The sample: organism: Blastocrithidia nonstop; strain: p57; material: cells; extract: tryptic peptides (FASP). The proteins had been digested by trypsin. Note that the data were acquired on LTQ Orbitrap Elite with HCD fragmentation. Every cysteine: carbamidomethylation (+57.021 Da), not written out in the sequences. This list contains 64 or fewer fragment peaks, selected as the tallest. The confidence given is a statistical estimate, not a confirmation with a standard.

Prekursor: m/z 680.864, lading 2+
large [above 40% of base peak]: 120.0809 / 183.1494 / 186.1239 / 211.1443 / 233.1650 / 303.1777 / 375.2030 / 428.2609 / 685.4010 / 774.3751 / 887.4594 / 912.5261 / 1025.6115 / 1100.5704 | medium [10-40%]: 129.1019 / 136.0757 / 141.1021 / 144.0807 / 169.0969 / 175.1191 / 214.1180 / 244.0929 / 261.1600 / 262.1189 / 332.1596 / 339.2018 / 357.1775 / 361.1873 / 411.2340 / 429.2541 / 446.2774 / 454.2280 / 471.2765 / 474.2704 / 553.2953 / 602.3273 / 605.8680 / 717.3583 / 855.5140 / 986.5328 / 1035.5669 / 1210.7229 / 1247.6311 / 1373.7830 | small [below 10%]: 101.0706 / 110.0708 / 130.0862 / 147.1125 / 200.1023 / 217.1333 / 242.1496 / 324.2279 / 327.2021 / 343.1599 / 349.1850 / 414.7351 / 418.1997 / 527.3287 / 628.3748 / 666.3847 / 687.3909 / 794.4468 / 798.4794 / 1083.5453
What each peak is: y1 +R = 175.1191, y2 +Q = 303.1777, y5 +AID = 602.3273, y6 +D = 717.3583, y7 +G = 774.3751, y8 +L = 887.4594, y9 +V = 986.5328, y10 +N = 1100.5704, y11 +F = 1247.6311, b2 +IF = 261.1600, b3 +N = 375.2030, b4 +V = 474.2704, y10-NH3 = 1083.5453, a2 = 233.1650, a4 = 446.2774, NV-CO internal = 186.1239, NV internal = 214.1180, DQ internal = 244.0929, FN internal = 262.1189, NVL internal = 327.2021, IDQ internal = 357.1775, FNV internal = 361.1873, immonium Q = 101.0706, immonium F = 120.0809
ID: IFNVLGDAIDQR
Confidence: 99%
Alternative assignments: none found
PTMs: none; Theoretical neutral mass: 1359.7147 Da; Intensity explained: 51%; Bonds covered: 9 of 11; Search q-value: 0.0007; Neutral mass: 1359.713 Da